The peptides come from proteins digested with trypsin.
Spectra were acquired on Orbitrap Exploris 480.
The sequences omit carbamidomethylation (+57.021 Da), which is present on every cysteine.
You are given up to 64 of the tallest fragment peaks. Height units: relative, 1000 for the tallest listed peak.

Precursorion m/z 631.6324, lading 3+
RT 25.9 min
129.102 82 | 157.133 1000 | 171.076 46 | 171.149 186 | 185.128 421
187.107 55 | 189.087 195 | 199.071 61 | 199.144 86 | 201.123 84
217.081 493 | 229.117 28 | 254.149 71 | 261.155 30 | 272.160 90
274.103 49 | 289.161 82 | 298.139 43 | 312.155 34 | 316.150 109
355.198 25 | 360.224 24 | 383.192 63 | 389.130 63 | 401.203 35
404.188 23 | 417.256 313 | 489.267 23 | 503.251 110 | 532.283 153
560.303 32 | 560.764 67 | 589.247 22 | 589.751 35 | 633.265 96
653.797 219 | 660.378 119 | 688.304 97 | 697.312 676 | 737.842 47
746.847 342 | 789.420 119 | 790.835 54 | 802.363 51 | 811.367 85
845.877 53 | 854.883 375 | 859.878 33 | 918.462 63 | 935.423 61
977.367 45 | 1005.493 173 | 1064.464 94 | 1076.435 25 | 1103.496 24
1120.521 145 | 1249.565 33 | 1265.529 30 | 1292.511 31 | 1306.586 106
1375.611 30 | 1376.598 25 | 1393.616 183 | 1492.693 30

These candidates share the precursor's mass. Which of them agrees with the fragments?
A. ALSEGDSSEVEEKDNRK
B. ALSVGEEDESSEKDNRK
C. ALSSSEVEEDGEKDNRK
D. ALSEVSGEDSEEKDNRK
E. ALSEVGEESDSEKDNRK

D (ALSEVSGEDSEEKDNRK). The counts of b and y ions that match are 12 for A, 8 for B, 8 for C, 21 for D and 13 for E.

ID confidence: near certain, 99%
Peaks accounted for: 129.102 [y1-H2O], 157.133 [a2], 185.128 [b2], 187.107 [internal-VS], 189.087 [internal-SE-CO], 199.071 [internal-SE-H2O], 201.123 [internal-LS], 217.081 [internal-SE], 229.117 [internal-EV], 254.149 [b3-H2O], 272.160 [b3], 274.103 [internal-SGE], 298.139 [internal-SEV-H2O], 316.150 [internal-SEV], 383.192 [b4-H2O], 389.130 [internal-SGED], 401.203 [b4], 417.256 [y3], 503.251 [y8++], 532.283 [y4], 560.764 [y9++], 653.797 [y11++], 660.378 [y5], 688.304 [y12-H2O++], 697.312 [y12++], 737.842 [y13-H2O++], 746.847 [y13++], 789.420 [y6], 802.363 [y14-H2O++], 811.367 [y14++], 845.877 [y15-H2O++], 854.883 [y15++], 918.462 [y7], 1005.493 [y8], 1103.496 [y9-NH3], 1120.521 [y9], 1249.565 [y10], 1306.586 [y11], 1375.611 [y12-H2O], 1376.598 [y12-NH3], 1393.616 [y12], 1492.693 [y13]
Another precursor seems to contribute: VVESCQAEVNK (2+, m/z 631.81): 199.144 [b2], 261.155 [y2], 360.224 [y3], 489.267 [y4], 560.303 [y5], 935.423 [y8], 1064.464 [y9]